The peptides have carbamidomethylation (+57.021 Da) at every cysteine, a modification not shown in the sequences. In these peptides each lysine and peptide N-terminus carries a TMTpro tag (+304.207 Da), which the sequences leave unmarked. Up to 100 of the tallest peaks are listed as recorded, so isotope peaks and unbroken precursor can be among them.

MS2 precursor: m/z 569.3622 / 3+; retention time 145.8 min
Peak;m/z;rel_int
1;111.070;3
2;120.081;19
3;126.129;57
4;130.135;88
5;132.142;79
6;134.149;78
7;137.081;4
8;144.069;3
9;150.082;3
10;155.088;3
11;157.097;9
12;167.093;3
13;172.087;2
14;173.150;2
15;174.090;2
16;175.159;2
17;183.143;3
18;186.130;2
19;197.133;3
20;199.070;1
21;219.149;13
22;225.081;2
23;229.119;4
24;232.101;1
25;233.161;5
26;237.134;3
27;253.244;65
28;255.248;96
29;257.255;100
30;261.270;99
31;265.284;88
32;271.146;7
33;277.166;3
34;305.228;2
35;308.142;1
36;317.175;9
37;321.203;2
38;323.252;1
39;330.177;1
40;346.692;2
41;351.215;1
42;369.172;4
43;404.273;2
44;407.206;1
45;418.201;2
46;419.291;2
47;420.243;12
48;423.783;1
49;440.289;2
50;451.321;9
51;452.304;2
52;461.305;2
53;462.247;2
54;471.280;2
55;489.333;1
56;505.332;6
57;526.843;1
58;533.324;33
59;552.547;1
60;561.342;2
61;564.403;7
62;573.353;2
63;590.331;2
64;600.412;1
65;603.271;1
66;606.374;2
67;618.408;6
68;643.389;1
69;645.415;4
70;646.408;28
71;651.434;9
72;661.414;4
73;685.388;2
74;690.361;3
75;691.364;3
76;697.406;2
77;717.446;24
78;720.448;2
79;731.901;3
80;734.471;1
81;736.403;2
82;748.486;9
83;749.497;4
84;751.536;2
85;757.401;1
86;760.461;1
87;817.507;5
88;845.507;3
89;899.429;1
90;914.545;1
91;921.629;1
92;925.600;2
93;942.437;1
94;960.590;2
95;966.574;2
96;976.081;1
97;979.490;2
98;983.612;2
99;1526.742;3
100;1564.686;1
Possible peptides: {"DLLAQLPSLK": 0.99}
Modified residues: only the fixed ones; Formula: C66[13C]14H138N14[15N]4O21; Cleavages seen: 9 of 9; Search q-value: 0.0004
Fragment annotation:
tag reporter 130.135
tag reporter 132.142
tag reporter 134.149
tag reporter 126.129
b_2 533.324
b_3 646.408
b_4 717.446
b_1 420.243
y_4 748.486
y_1 451.321
y_3 651.434
y_2 564.403
a_3 618.408
a_2 505.332
a_5 817.507
b_5 845.507

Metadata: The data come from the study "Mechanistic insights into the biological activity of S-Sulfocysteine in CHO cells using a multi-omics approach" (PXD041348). The sample under study is from Cricetulus griseus. Recorded for this sample: run type: fraction series; strain: CHO-K1 GS; material: cells; extract: tryptic peptides, high pH reversed-phase fraction; fraction: fraction 4. The enzyme used for digestion was trypsin. The mass spectrometer was timsTOF Pro.